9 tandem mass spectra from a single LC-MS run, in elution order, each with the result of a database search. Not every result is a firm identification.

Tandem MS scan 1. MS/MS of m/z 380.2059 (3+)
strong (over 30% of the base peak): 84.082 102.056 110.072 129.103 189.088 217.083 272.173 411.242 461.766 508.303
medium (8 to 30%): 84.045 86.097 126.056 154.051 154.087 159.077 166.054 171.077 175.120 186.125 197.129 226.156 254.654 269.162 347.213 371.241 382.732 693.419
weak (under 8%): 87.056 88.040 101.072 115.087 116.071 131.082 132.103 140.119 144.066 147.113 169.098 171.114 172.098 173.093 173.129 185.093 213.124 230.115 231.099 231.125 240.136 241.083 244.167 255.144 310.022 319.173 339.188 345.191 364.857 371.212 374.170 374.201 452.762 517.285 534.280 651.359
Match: SETGAGKHVPR (confidence 0.99)
Ion assignments: {"84.045": "E-H2O immonium", "84.082": "K-NH3 immonium", "102.056": "E immonium", "110.072": "H immonium", "131.082": "internal TG-CO", "159.077": "internal TG", "175.120": "y1", "186.125": "y3++", "189.088": "a2", "197.129": "internal VP", "217.083": "b2", "230.115": "internal TGA", "231.099": "internal ET", "254.654": "y4++", "255.144": "y2-NH3", "272.173": "y2", "347.213": "y6++", "371.241": "y3", "374.201": "p-H2O+++", "382.732": "y7++", "411.242": "y8++", "452.762": "y9-H2O++", "461.766": "y9++", "508.303": "y4", "517.285": "y10-H2O++", "693.419": "y6"}

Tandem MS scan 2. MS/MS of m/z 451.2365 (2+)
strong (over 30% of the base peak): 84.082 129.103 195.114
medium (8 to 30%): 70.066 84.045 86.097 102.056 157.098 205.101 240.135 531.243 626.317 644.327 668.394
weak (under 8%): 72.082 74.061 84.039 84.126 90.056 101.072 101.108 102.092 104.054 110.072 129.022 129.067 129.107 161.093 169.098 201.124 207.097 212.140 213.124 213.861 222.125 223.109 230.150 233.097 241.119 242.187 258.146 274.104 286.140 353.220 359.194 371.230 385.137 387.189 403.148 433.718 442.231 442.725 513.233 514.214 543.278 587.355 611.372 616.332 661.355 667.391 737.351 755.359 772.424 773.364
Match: KELSPDAAA (confidence 0.55) or KEEKEPAA (confidence 0.30) or KETPSKDP (confidence 0.05)
Another sequence also explains some of the peaks.
Ion assignments (top candidate): {"70.066": "P immonium", "84.045": "E-H2O immonium", "84.082": "K-NH3 immonium", "86.097": "L/I immonium", "90.056": "y1", "101.108": "a1", "102.056": "E immonium", "161.093": "y2", "230.150": "a2", "240.135": "b2-H2O", "241.119": "b2-NH3", "258.146": "b2", "353.220": "b3-H2O", "371.230": "b3", "442.231": "p-H2O++", "442.725": "p-NH3++", "513.233": "y6-H2O", "531.243": "y6", "626.317": "y7-H2O", "644.327": "y7", "755.359": "y8-H2O", "773.364": "y8"}

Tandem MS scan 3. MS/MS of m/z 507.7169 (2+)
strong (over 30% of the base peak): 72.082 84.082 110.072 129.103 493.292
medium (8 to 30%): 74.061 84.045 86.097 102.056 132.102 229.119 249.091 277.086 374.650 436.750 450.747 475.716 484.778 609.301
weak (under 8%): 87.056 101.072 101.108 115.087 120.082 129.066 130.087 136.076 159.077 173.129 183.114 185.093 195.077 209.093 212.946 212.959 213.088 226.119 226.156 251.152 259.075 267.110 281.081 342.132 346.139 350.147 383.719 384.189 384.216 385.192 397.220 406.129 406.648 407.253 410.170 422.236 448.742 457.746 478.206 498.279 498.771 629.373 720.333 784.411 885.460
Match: M(ox)EEPDHGAL (confidence 0.99)
Ion assignments: {"84.045": "E-H2O immonium", "86.097": "L/I immonium", "102.056": "E immonium", "110.072": "H immonium", "132.102": "y1", "213.088": "b2-CH4SO", "249.091": "a2", "259.075": "b2-H2O", "277.086": "b2", "342.132": "b3-CH4SO", "350.147": "internal PDH", "397.220": "y4", "406.129": "b3", "406.648": "b7++", "475.716": "p-CH4SO++", "478.206": "internal PDHGA", "609.301": "y6", "720.333": "y7-H2O"}

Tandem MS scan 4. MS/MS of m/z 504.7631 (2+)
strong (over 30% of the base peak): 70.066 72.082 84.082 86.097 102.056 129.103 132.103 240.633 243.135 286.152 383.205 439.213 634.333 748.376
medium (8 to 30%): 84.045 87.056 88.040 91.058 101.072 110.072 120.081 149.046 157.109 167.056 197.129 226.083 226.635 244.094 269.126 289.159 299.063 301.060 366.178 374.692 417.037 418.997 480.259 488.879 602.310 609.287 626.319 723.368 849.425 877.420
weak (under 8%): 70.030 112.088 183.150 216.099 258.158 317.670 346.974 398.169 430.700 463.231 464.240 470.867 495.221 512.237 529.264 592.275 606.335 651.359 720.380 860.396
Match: REPPPGNEL (confidence 0.99)
Ion assignments: {"70.066": "P immonium", "84.045": "E-H2O immonium", "86.097": "L/I immonium", "87.056": "N immonium", "102.056": "E immonium", "112.088": "R-NH3 immonium", "132.103": "y1", "216.099": "internal NE-CO", "226.083": "internal NE-H2O", "240.633": "b4++", "243.135": "y2-H2O", "244.094": "internal NE", "258.158": "a2", "269.126": "b2-NH3", "286.152": "b2", "289.159": "b5++", "317.670": "b6++", "366.178": "b3-NH3", "374.692": "b7++", "383.205": "b3", "398.169": "internal PGNE", "430.700": "b8-NH3++", "439.213": "b8++", "463.231": "b4-NH3", "480.259": "b4", "495.221": "internal PPGNE", "512.237": "y5-NH3", "529.264": "y5", "592.275": "internal PPPGNE", "606.335": "a6", "609.287": "y6-NH3", "626.319": "y6", "634.333": "b6", "720.380": "a7", "723.368": "y7", "748.376": "b7", "849.425": "a8", "860.396": "b8-NH3", "877.420": "b8"}

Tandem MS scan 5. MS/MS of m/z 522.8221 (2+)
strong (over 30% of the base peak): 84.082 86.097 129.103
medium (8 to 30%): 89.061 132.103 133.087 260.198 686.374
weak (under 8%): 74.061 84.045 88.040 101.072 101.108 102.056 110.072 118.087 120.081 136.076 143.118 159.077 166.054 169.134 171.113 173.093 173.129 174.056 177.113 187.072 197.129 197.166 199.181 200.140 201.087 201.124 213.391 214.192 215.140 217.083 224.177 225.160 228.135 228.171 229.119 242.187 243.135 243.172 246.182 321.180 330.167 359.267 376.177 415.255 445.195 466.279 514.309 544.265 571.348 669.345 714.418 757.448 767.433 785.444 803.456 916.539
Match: KLVTEDVLK (confidence 0.98)
Ion assignments: {"74.061": "T immonium", "84.045": "E-H2O immonium", "84.082": "K-NH3 immonium", "86.097": "L/I immonium", "88.040": "D immonium", "101.108": "a1", "102.056": "E immonium", "129.103": "y1-H2O", "214.192": "a2", "224.177": "b2-H2O", "225.160": "b2-NH3", "242.187": "b2", "243.172": "y2-NH3", "260.198": "y2", "330.167": "internal VTE", "359.267": "y3", "445.195": "internal VTED", "514.309": "p-NH3++", "571.348": "b5", "669.345": "b6-NH3", "686.374": "b6", "757.448": "a7", "767.433": "b7-H2O", "785.444": "b7", "803.456": "y7", "916.539": "y8"}

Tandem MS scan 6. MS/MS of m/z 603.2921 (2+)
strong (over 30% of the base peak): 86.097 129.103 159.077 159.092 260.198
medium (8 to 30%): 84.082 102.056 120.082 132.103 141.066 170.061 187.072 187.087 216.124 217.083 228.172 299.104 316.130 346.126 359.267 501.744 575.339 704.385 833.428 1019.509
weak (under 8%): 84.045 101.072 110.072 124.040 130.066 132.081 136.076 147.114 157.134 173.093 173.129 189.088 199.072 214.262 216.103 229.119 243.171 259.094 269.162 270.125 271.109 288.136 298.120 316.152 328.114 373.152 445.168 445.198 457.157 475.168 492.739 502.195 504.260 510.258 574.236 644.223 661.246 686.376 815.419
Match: GEWEESEVKL (confidence 0.99)
Ion assignments: {"84.045": "E-H2O immonium", "84.082": "K-NH3 immonium", "86.097": "L/I immonium", "102.056": "E immonium", "132.103": "y1", "159.077": "a2", "159.092": "W immonium", "187.072": "b2", "189.088": "internal ES-CO", "199.072": "internal ES-H2O", "217.083": "internal ES", "228.172": "internal VK", "229.119": "internal EV", "243.171": "y2-NH3", "259.094": "internal EE", "260.198": "y2", "288.136": "internal EW-CO", "298.120": "internal EW-H2O", "316.130": "internal EW", "316.152": "internal SEV", "328.114": "internal EES-H2O", "346.126": "internal EES", "359.267": "y3", "373.152": "b3", "445.198": "internal ESEV", "475.168": "internal EESE", "501.744": "y8-NH3++", "502.195": "b4", "510.258": "y8++", "575.339": "y5", "686.376": "y6-H2O", "704.385": "y6", "815.419": "y7-H2O", "833.428": "y7", "1019.509": "y8"}

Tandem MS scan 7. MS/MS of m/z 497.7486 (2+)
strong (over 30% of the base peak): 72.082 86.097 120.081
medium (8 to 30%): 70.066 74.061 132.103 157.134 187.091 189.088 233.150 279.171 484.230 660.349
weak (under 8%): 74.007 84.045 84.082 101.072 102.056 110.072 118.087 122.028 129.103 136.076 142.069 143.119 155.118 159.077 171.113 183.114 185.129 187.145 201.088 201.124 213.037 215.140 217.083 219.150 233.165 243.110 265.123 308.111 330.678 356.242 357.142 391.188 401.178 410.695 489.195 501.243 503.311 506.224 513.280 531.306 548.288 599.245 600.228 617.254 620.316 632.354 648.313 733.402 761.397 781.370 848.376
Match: SESANQVFL (confidence 0.99)
Ion assignments: {"72.082": "V immonium", "84.045": "E-H2O immonium", "86.097": "L/I immonium", "101.072": "Q immonium", "102.056": "E immonium", "120.081": "F immonium", "132.103": "y1", "159.077": "internal SA", "189.088": "a2", "217.083": "b2", "243.110": "internal NQ", "279.171": "y2", "357.142": "b4-H2O", "401.178": "internal SANQ", "489.195": "b5", "599.245": "b6-H2O", "600.228": "b6-NH3", "617.254": "b6"}

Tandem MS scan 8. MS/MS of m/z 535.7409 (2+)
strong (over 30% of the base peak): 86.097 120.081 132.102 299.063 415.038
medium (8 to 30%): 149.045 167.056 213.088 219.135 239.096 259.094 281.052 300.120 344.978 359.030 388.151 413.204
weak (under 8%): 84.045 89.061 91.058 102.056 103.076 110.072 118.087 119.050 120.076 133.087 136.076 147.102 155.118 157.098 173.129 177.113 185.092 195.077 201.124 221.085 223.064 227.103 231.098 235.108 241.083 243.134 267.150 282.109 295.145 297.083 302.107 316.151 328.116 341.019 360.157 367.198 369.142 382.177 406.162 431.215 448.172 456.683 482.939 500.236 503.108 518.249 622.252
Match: EEFFSPDSL (confidence 0.99)
Ion assignments: {"84.045": "E-H2O immonium", "86.097": "L/I immonium", "102.056": "a1", "120.081": "F immonium", "132.102": "y1", "201.124": "y2-H2O", "219.135": "y2", "231.098": "a2", "241.083": "b2-H2O", "259.094": "b2", "282.109": "internal SPD-H2O", "300.120": "internal SPD", "316.151": "y3-H2O", "382.177": "internal FFS", "388.151": "b3-H2O", "406.162": "b3", "413.204": "y4-H2O", "431.215": "y4", "500.236": "y5-H2O", "518.249": "y5", "622.252": "b5-H2O"}

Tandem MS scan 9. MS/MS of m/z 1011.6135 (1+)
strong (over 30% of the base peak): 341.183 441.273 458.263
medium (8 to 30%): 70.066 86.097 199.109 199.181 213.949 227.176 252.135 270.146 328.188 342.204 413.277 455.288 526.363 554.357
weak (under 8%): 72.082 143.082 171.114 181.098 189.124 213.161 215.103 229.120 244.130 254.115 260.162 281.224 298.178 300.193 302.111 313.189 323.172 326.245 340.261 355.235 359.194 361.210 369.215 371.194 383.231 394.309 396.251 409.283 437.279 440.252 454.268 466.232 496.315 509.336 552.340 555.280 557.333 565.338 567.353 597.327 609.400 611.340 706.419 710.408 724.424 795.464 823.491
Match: LLLDVPTAAV (confidence 0.99)
Ion assignments: {"70.066": "P immonium", "72.082": "V immonium", "86.097": "L/I immonium", "143.082": "internal AA", "171.114": "y2-H2O", "181.098": "internal PT-H2O", "189.124": "y2", "199.109": "internal PT", "199.181": "a2", "215.103": "internal DV", "227.176": "b2", "229.120": "internal LD", "244.130": "internal TAA", "252.135": "internal PTA-H2O", "260.162": "y3", "270.146": "internal PTA", "298.178": "internal VPT", "328.188": "internal LDV", "340.261": "b3", "341.183": "internal PTAA", "342.204": "internal LLD", "361.210": "y4", "369.215": "internal VPTA", "440.252": "y5-H2O", "441.273": "internal LLDV", "455.288": "b4", "458.263": "y5", "526.363": "a5", "554.357": "b5", "557.333": "y6", "823.491": "b8"}

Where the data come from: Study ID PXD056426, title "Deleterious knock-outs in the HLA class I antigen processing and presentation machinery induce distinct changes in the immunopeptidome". The sample is from Homo sapiens. Experimental condition: strain: HAP1; material: cultured cells; extract: HLA class I immunopeptides (W6/32 immunoprecipitation). Protease digestion: not performed. Run on Q Exactive HF, fragmented with HCD.